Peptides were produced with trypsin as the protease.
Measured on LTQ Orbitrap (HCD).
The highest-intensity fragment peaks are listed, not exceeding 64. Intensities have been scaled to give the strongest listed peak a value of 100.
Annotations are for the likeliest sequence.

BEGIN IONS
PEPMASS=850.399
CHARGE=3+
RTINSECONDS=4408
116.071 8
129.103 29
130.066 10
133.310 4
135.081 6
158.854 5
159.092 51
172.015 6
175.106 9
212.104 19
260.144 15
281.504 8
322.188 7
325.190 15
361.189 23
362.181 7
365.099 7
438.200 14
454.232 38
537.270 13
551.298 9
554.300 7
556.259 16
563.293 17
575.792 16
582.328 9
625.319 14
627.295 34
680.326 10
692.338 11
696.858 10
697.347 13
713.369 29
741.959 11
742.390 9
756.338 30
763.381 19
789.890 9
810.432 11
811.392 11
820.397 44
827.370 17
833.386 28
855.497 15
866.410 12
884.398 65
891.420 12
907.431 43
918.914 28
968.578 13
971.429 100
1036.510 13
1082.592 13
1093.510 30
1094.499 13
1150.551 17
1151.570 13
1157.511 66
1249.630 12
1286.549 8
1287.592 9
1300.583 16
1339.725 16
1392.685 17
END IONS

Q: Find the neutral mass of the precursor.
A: The neutral mass is 2548.175 Da, from (m/z − 1.00728) × 3.

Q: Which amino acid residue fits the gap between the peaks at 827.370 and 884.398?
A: Spacing 57.028 -> glycine (G), residue mass 57.021.

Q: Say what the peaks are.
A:
971.429	y9+
1157.511	y10+
884.398	y8+
159.092	imm. W
820.397	y8-CH4SO+
907.431	y9-CH4SO+
454.232	int PNIE
627.295	y5+
1093.510	y10-CH4SO+
756.338	y6+
713.369	b6+
918.914	y16++
212.104	int PN
763.381	y7-CH4SO+
563.293	y5-CH4SO+
827.370	y7+
1150.551	b10+
1392.685	b12+
1300.583	y11+
556.259	y4+
575.792	b10++
260.144	b2+
325.190	int PNI
625.319	b11++
438.200	int PPEN
1036.510	b9+
537.270	int PPENV
1249.630	b11+
810.432	b7+
692.338	y6-CH4SO+
680.326	int PPENVE(+14.02)
696.858	b12++
789.890	b13++
322.188	y2+

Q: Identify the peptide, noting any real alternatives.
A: MKPNIEPPENVE(+14.02)WSGAEASM(+15.99)FR
Confidence: 90%

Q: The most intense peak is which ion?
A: The signal at m/z 971.429 is annotated y9+: the last 9 residues (SGAEASMFR), charge 1+.

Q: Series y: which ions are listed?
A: y2, y4, y5, y6, y7, y8, y9, y10, y11 and y16.

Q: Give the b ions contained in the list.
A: b2, b6, b7, b9, b10, b11, b12 and b13.

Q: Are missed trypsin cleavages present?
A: Missed cleavages: none.